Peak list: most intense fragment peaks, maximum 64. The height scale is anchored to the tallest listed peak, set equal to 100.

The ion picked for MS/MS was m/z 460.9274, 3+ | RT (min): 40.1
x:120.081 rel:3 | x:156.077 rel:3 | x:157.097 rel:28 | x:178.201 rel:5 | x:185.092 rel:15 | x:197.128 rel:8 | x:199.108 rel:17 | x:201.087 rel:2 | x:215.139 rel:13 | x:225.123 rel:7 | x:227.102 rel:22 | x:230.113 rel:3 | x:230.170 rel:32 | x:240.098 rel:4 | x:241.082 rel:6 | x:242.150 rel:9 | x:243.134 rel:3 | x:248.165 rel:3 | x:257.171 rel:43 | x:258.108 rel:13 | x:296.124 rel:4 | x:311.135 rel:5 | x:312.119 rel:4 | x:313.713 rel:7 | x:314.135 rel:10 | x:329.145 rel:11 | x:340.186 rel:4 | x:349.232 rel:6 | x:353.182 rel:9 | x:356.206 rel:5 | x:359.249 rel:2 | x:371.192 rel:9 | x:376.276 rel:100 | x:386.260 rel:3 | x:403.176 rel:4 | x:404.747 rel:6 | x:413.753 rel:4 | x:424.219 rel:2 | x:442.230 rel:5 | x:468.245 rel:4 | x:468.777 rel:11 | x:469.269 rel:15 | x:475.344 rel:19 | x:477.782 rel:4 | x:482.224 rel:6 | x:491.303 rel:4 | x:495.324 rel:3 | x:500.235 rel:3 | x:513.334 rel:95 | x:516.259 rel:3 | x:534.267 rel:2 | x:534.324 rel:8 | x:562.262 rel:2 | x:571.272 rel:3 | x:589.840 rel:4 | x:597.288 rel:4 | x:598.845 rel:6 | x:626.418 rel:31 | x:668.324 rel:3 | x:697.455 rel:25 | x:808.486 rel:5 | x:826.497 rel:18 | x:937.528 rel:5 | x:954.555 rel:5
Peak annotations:
376.276 y1
513.334 y2
257.171 y2++
230.170 intact tag
626.418 y3
157.097 a2
697.455 y4
227.102 internal PE
826.497 y5
199.108 internal PE-CO
469.269 y6-NH3++
185.092 b2
215.139 internal EI-CO
258.108 internal QE
329.145 internal QEA
468.777 y6-H2O++
314.135 b3
242.150 internal IQ
353.182 internal EIQ-H2O
371.192 internal EIQ
534.324 y7++
225.123 internal EI-H2O
313.713 y3++
349.232 y4++
598.845 y8++
404.747 y5-H2O++
442.230 internal IQEA
937.528 y6-NH3
311.135 internal QEA-H2O
954.555 y6
808.486 y5-H2O
240.098 internal QE-H2O
340.186 internal PEI
296.124 b3-H2O
589.840 y8-H2O++
413.753 y5++
477.782 y6++
597.288 internal PEIQE
468.245 internal PEIQ
495.324 y2-H2O
500.235 internal EIQE
230.113 internal QE-CO
668.324 internal PEIQEA
243.134 internal EI
201.087 internal EA
359.249 y1-NH3
Sequence: SPEIQEALHK(tmt) - very strong, 99%
Modifications: a TMT 6/10/11-plex tag on K10 | Formula: C58[13C]4H102N15[15N]O19 | Precursor mass error: -0.6 ppm | Bond coverage: 8 of 9

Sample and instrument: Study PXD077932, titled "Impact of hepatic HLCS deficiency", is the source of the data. The sample material stems from Mus musculus. Conditions of this sample: run type: fraction series; material: liver; genotype: Hlcs floxed; time: 24 h fasted; tmt mix: eGFP-injected control and iCre-injected Hlcs liver knockout; fraction: 24. The proteins were cleaved with trypsin. The instrument was Orbitrap Fusion Lumos, and the fragmentation method was HCD.